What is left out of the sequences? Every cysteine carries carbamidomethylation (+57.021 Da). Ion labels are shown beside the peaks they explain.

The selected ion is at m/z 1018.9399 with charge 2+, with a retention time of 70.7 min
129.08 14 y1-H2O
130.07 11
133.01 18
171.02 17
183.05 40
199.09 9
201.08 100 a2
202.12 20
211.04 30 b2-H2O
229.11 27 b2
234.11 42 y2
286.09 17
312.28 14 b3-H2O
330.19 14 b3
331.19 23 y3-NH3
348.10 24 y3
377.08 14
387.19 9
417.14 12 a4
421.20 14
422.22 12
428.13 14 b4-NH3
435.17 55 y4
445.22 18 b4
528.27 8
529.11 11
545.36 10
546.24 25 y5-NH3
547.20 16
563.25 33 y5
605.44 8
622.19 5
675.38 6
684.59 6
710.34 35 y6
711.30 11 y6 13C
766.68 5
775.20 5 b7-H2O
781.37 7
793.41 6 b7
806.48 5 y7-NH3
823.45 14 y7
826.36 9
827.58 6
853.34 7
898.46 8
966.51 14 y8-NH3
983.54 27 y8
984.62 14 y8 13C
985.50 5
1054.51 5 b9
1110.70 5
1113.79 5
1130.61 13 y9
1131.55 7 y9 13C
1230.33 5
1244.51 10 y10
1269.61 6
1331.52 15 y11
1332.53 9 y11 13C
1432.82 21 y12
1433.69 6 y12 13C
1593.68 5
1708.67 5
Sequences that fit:
1. (ac)-SVTDCTSNFCLFQSNSK | fairly high
Mods: acetylation on the N-terminus
Elemental formula: C84H129N23O32S2
Cleavages seen: 14 of 16
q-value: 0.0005
From protein: Serotransferrin (TF, Q29443)
Position in protein: 637-653
Taxon: Bos taurus

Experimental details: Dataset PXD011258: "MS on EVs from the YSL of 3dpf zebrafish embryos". Organism(s): Danio rerio. The study characterises extracellular vesicles (exosomes) in zebrafish using CD63-pHluorin as a marker. EVs from cultured zebrafish fibroblasts were profiled first. Then EVs from dissociated 3 dpf embryos expressing CD63-pHluorin in the yolk syncytial layer were enriched by GFP-trap and compared with a background pull-down from non-expressing control embryos. For digestion, trypsin was used. Instrument: LTQ Orbitrap (fragmentation by HCD). Fragment tolerance: 0.5 m/z.